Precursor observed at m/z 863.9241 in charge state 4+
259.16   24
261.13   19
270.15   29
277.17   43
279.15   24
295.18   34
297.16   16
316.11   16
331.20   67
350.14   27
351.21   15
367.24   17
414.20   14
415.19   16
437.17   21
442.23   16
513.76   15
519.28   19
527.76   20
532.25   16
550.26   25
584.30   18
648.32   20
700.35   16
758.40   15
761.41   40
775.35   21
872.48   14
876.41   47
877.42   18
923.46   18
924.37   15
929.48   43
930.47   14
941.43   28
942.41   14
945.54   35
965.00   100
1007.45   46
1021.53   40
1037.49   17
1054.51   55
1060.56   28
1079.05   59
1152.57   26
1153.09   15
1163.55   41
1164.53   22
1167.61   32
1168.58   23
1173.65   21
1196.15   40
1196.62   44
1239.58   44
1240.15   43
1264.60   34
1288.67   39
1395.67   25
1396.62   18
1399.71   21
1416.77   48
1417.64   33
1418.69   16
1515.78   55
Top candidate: QENHFVEGLLYSLDEAVIMTGVMTDEAEPSK
Reliability: probable, 90%
Calculated mass: 3451.6163 Da
Error: +14.7 ppm
Backbone bonds with an ion: 8 of 30
From protein: Delta(24)-sterol reductase (DHCR24, Q15392)
Position in protein: 262-292
Organism: Homo sapiens
Residues whose order the peaks leave open: Q1-G8, Y11-M19, T20-V22, D25-E28, P29-K31
Matched peaks:
259.16   24 "n/a"
261.13   19 "n/a"
270.15   29 "n/a"
277.17   43 "n/a"
279.15   24 "n/a"
295.18   34 "n/a"
297.16   16 "n/a"
316.11   16 "n/a"
331.20   67 "y3"
350.14   27 "n/a"
351.21   15 "n/a"
367.24   17 "n/a"
414.20   14 "n/a"
415.19   16 "n/a"
437.17   21 "n/a"
442.23   16 "y4-H2O"
513.76   15 "n/a"
519.28   19 "n/a"
527.76   20 "b9^2"
532.25   16 "n/a"
550.26   25 "n/a"
584.30   18 "b10^2"
648.32   20 "n/a"
700.35   16 "b12-H2O^2"
758.40   15 "n/a"
761.41   40 "n/a"
775.35   21 "y7"
872.48   14 "n/a"
876.41   47 "y8"
877.42   18 "n/a"
923.46   18 "n/a"
924.37   15 "n/a"
929.48   43 "n/a"
930.47   14 "n/a"
941.43   28 "b8"
942.41   14 "n/a"
945.54   35 "n/a"
965.00   100 "n/a"
1007.45   46 "y9"
1021.53   40 "n/a"
1037.49   17 "b9-NH3"
1054.51   55 "b9"
1060.56   28 "n/a"
1079.05   59 "n/a"
1152.57   26 "n/a"
1153.09   15 "n/a"
1163.55   41 "n/a"
1164.53   22 "n/a"
1167.61   32 "b10"
1168.58   23 "n/a"
1173.65   21 "n/a"
1196.15   40 "n/a"
1196.62   44 "n/a"
1239.58   44 "n/a"
1240.15   43 "n/a"
1264.60   34 "y12"
1288.67   39 "n/a"
1395.67   25 "n/a"
1396.62   18 "n/a"
1399.71   21 "n/a"
1416.77   48 "n/a"
1417.64   33 "n/a"
1418.69   16 "n/a"
1515.78   55 "n/a"

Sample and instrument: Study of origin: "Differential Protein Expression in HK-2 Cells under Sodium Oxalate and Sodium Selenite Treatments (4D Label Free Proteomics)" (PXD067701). Taxonomy: Homo sapiens. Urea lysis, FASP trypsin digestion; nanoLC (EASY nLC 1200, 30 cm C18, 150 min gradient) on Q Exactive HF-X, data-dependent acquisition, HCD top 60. Experimental condition: strain: HK-2; material: cells. The digesting enzyme was trypsin. Fragmentation used: HCD.